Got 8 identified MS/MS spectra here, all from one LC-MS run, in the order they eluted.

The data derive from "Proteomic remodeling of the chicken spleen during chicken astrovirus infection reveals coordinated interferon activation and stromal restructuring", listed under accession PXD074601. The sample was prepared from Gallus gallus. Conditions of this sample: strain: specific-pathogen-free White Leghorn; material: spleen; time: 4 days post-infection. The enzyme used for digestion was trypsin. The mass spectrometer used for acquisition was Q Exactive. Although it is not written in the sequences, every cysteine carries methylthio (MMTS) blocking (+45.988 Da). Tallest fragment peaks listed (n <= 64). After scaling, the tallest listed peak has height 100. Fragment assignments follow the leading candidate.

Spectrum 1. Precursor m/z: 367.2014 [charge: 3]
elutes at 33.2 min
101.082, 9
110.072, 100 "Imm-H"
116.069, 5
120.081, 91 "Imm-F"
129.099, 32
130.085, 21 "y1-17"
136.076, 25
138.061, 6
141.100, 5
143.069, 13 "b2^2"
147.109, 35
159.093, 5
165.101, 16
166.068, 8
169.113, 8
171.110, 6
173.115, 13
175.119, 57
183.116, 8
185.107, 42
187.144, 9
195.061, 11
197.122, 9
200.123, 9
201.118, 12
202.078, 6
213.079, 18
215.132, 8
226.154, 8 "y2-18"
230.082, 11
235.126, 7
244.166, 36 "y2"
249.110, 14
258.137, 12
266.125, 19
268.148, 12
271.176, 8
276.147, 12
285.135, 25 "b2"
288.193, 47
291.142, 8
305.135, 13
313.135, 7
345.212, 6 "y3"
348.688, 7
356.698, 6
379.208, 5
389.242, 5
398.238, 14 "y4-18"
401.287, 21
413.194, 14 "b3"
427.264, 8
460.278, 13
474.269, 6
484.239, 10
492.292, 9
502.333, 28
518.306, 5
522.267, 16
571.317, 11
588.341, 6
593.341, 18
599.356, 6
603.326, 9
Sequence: FHQASLATPK
Estimated confidence: 98%
Next best: nothing close
Precursor mass error: +0.2 ppm
Precursor neutral mass: 1098.582 Da

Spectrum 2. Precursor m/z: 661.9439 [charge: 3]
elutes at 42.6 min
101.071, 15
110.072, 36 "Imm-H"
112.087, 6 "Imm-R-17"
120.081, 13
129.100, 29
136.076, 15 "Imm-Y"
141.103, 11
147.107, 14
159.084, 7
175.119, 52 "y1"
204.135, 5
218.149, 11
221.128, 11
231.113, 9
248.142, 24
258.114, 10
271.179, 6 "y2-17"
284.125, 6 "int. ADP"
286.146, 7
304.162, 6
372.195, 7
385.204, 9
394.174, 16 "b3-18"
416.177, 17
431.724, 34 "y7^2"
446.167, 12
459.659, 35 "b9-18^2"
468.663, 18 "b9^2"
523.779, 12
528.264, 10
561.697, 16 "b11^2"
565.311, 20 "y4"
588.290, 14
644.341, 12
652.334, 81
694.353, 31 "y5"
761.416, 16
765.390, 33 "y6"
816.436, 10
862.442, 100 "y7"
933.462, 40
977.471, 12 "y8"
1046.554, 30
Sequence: HHHSGCSGSADPAEYNLR
Estimated confidence: 90%
Next best: nothing close
Precursor mass error: -0.7 ppm
Precursor neutral mass: 1982.810 Da

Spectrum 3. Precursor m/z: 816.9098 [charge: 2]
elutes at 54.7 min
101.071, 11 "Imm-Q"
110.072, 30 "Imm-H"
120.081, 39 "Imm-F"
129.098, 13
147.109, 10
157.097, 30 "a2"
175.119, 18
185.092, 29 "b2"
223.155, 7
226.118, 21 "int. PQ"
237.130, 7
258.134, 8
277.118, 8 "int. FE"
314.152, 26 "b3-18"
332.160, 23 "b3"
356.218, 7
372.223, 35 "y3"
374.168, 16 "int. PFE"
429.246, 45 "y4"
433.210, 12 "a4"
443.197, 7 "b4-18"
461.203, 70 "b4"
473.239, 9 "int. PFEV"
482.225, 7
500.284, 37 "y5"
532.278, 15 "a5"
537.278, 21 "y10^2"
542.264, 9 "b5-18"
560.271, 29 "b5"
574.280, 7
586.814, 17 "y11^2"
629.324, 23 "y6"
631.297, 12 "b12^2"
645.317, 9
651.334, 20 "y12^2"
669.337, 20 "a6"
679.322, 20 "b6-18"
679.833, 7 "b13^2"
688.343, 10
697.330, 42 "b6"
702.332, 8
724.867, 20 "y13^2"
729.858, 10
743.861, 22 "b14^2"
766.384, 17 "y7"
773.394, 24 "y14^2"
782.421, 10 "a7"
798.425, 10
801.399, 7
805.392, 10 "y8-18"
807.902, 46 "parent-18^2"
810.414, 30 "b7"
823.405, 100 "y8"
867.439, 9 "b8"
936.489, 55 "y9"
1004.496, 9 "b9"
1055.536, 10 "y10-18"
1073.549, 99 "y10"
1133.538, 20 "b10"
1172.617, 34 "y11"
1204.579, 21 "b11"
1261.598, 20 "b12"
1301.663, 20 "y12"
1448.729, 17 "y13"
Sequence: SPFEVHIGHEAGPQK
Estimated confidence: 99%
Next best: nothing close
Precursor mass error: -0.3 ppm
Precursor neutral mass: 1631.805 Da

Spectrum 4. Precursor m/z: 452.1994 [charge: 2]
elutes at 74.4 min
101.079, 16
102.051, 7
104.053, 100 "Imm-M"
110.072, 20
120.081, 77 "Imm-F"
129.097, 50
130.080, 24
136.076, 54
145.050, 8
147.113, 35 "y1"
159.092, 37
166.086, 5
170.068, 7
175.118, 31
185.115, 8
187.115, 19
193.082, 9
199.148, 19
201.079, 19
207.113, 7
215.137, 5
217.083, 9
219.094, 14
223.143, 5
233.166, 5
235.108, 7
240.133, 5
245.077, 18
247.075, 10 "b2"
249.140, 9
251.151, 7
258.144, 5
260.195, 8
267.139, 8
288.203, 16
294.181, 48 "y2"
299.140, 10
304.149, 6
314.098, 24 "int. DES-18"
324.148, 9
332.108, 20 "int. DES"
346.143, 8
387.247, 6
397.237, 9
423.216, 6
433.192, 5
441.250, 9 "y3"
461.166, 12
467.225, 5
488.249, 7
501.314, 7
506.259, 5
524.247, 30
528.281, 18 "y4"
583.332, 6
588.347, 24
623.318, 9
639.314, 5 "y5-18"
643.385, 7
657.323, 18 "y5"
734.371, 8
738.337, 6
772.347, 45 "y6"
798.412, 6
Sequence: MDESFFK
Estimated confidence: 99%
Next best: nothing close
Precursor mass error: -0.2 ppm
Precursor neutral mass: 902.384 Da

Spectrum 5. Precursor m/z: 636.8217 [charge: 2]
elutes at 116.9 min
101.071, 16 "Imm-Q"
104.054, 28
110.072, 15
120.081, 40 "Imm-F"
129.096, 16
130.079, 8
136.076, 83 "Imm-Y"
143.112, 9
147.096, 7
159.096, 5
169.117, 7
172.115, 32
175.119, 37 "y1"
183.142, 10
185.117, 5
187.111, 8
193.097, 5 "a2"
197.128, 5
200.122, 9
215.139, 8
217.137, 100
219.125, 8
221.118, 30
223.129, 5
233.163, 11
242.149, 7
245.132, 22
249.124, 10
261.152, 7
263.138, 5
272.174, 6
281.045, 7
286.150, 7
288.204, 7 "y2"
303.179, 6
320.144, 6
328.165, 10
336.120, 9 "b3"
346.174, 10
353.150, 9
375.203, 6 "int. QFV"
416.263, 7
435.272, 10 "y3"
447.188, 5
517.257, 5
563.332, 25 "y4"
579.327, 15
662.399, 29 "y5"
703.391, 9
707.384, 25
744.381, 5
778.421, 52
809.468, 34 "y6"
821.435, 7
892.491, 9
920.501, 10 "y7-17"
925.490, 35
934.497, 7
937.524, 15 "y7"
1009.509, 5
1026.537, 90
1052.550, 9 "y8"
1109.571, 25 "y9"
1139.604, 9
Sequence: YGDQFVQFLR
Estimated confidence: 99%
Next best: nothing close
Precursor mass error: -0.8 ppm
Precursor neutral mass: 1271.629 Da
Likely also present: MITFAQYLQR/2 at m/z 635.83, with b2 at 245.132 | y2 at 303.179 | y3 at 416.263 | y4 at 579.327 | y5 at 707.384 | y6 at 778.421 | y7 at 925.490 | y8 at 1026.537

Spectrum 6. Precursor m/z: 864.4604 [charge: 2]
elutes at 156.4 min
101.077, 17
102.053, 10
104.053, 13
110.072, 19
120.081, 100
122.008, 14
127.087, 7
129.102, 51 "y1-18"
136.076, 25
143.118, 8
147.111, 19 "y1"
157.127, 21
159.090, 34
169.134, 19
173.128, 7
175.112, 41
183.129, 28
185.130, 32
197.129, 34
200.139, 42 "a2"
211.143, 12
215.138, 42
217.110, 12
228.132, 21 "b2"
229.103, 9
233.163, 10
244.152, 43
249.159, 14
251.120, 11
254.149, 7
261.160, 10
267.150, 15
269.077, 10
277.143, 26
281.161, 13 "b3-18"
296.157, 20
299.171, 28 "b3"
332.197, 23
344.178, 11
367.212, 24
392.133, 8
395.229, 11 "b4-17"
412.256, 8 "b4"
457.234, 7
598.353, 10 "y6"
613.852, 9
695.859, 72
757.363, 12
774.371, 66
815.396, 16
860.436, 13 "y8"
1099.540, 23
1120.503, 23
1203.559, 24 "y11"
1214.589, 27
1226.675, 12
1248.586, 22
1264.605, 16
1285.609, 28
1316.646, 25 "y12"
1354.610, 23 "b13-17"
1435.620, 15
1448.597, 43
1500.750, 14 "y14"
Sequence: QVALLDIDICGPSIPK
Estimated confidence: 90%
Next best: nothing close
Precursor mass error: +3.7 ppm
Precursor neutral mass: 1726.906 Da

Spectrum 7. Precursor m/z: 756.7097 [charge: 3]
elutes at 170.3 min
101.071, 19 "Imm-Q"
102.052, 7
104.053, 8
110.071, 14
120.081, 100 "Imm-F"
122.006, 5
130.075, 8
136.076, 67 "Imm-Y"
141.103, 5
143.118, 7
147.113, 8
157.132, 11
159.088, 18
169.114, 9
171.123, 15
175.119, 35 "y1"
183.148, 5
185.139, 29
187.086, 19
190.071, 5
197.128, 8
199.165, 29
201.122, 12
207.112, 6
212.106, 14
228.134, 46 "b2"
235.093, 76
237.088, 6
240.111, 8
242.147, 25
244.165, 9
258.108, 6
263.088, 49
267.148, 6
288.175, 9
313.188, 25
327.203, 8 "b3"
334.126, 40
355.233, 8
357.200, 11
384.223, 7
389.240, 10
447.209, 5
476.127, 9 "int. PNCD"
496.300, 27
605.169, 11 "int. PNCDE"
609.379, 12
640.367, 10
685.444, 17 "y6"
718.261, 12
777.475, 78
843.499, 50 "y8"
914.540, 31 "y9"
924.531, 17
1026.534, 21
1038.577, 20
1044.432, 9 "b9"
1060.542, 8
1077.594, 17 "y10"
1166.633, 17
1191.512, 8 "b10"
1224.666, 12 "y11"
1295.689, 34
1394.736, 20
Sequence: VQVPNCDEIFYAGTGNLLLR
Estimated confidence: 90%
Next best: nothing close
Precursor mass error: -0.3 ppm
Precursor neutral mass: 2267.107 Da
Likely also present: CIALAQLLVEQNFPAIAIHR/3 at m/z 756.08, with b2 at 263.088 | b3 at 334.126 | b4 at 447.209 | y4 at 496.300 | y5 at 609.379 | y7 at 777.475 | y9 at 1038.577 | y10 at 1166.633 | y11 at 1295.689

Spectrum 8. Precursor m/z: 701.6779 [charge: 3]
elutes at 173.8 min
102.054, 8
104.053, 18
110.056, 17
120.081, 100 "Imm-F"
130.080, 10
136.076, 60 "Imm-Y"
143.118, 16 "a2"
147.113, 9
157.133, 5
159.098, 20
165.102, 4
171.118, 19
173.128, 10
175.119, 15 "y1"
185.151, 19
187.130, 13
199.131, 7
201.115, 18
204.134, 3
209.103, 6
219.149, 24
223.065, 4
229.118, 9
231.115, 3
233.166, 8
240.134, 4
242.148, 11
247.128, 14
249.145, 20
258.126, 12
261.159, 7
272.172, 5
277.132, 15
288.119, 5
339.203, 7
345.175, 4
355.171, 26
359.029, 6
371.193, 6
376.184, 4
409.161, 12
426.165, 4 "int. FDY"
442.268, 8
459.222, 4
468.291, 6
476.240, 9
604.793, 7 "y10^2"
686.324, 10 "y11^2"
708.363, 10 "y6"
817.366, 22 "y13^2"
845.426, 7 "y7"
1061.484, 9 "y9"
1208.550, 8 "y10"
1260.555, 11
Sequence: LGLSVFDYFDTHGDFTLR
Estimated confidence: 90%
Next best: nothing close
Precursor mass error: +0.5 ppm
Precursor neutral mass: 2102.012 Da